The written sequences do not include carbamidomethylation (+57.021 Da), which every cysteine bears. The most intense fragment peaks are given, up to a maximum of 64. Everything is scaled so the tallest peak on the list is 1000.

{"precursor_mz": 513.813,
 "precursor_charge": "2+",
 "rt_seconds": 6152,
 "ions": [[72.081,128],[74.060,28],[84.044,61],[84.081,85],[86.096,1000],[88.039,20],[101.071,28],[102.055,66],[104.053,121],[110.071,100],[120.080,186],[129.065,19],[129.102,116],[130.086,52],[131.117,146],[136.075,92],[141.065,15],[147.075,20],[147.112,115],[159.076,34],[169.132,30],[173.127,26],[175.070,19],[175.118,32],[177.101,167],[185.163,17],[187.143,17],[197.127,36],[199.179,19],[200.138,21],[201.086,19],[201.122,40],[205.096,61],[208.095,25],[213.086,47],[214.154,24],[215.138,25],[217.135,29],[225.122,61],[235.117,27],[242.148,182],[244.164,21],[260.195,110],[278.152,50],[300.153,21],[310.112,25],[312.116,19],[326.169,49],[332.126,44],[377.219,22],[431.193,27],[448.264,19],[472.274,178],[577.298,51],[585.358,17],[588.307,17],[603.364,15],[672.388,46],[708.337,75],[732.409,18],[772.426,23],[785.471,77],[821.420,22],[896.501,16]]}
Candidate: LQISIPDIK - 0.99
Mods: none
Calculated monoisotopic mass: 1025.6121 Da
Matched intensity: 55%
Bond coverage: 6 of 8
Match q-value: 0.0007
Source protein: Interferon regulatory factor 6 (IRF6, A0A671TSN8)
Protein positions: 444-452
Organism: Sparus aurata
Stretches of unproven order: L1-Q2, P6-D7
Fragment annotation:
y1	147.112
y2	260.195
y4	472.274
y5	585.358
y6	672.388
y7	785.471
b2	242.148
y1-H2O	129.102
y1-NH3	130.086
y8-NH3	896.501
y8-H2O(2+)	448.264
b2-NH3	225.122
a2	214.154
int IS-CO	173.127
int IS	201.122
int PD	213.086
int IPD	326.169
imm. Q-NH3	84.044
imm. K-NH3	84.081
imm. L/I	86.096
imm. D	88.039
imm. Q	101.071
Likely also present: GFIMAEVMK/2 at m/z 513.26, with b2 205.096, y2 278.152, y3 377.219, y5 577.298, y6 708.337, y7 821.420

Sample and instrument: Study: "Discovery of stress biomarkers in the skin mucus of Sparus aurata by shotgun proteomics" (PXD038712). Sample source (organism): Sparus aurata. Recorded for this sample: material: skin mucus; treatment: repeated net-handling. The protease used was trypsin. Instrument of acquisition: Q Exactive.